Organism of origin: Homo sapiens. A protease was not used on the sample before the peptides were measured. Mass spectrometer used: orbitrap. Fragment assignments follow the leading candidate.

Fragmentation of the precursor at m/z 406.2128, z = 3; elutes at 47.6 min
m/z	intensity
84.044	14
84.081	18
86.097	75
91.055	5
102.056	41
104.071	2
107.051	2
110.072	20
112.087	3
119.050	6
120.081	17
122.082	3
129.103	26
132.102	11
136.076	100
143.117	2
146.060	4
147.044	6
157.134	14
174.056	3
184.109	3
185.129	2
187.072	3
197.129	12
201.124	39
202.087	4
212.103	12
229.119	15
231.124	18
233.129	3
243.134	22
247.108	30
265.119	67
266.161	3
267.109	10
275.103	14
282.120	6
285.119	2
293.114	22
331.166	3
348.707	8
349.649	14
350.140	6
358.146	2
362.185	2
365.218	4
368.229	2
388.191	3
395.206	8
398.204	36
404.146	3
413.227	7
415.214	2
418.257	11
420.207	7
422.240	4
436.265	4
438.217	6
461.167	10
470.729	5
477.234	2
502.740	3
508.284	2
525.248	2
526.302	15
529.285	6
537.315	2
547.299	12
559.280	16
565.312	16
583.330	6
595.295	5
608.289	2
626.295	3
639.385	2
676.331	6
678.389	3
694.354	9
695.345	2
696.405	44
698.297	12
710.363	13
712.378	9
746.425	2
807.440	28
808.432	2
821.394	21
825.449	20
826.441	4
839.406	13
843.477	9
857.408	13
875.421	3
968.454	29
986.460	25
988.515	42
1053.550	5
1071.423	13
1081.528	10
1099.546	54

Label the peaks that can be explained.
132.10,y1+
398.20,y3+
526.30,y4+
639.39,y5+
696.41,y6+
348.71,y6++
825.45,y7+
413.23,y7++
988.52,y8+
559.28,y9++
229.12,b2+
243.13,y2-H2O+
508.28,y4-H2O+
678.39,y6-H2O+
807.44,y7-H2O+
808.43,y7-NH3+
1099.55,y9-H2O+
201.12,a2+
187.07,internal-EG
265.12,internal-EY-CO
266.16,internal-KH
267.11,internal-HE
275.10,internal-EY-H2O
293.11,internal-EY
395.21,internal-KHE
436.27,internal-GLKH
84.04,imm E-H2O
84.08,imm K-NH3
86.10,imm L/I
102.06,imm E
110.07,imm H
136.08,imm Y

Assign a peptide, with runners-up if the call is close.
  VEYEGLKHEI 0.99

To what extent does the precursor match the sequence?
The calculated m/z equals 406.2118; accordingly, the error equals +2.5 ppm.